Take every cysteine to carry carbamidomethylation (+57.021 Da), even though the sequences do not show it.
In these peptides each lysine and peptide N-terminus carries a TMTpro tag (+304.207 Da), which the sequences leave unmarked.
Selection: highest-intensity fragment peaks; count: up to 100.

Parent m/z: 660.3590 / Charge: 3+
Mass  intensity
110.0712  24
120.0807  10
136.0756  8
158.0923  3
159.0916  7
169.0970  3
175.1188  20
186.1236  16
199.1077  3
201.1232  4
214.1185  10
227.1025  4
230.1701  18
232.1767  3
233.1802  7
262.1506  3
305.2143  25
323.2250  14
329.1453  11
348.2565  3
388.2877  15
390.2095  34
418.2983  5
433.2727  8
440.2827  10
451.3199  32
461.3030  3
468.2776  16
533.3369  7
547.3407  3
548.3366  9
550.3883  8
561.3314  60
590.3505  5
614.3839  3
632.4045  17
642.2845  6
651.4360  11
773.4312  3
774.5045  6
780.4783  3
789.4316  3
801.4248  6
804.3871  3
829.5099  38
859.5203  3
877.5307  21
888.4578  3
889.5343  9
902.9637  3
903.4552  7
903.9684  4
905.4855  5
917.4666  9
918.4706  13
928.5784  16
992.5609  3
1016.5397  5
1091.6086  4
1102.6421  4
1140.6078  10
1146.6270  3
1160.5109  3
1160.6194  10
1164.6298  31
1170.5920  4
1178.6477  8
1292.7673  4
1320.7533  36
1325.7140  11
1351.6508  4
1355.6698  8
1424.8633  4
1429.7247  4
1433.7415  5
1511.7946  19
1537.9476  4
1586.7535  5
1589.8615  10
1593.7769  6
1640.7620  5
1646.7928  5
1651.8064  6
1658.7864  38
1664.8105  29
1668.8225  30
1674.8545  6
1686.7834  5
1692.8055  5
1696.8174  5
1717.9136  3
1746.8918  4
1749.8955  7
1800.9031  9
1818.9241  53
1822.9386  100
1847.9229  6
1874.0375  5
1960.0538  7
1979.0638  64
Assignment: YWFSKPGDQSR
Est. probability: 99%
Mass error: -0.3 ppm
Cleavages seen: 8 of 10
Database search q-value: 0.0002
Order not shown by the fragments: P6-D8
Assigned peaks:
  175.12 y1
  262.15 y2
  390.21 y3
  1091.61 y7
  1178.65 y8
  1325.71 y9
  1511.79 y10
  468.28 b1
  801.42 b3
  888.46 b4
  1320.75 b5
  1589.86 b8
  1717.91 b9
  158.09 y1-NH3
  642.28 y6-NH3
  440.28 a1
  773.43 a3
  1292.77 a5
  1979.06 prec
  120.08 imm F
  136.08 imm Y
  159.09 imm W
  305.21 whole tag

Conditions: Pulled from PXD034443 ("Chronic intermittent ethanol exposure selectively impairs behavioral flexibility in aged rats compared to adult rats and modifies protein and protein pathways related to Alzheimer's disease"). The sample originates from Rattus norvegicus. The sample: material: hippocampus; time: young adult (8 weeks old at start); tmt mix: ethanol gavage and water gavage rats; fraction: 21. Proteins were proteolysed with trypsin. Recorded on Q Exactive HF.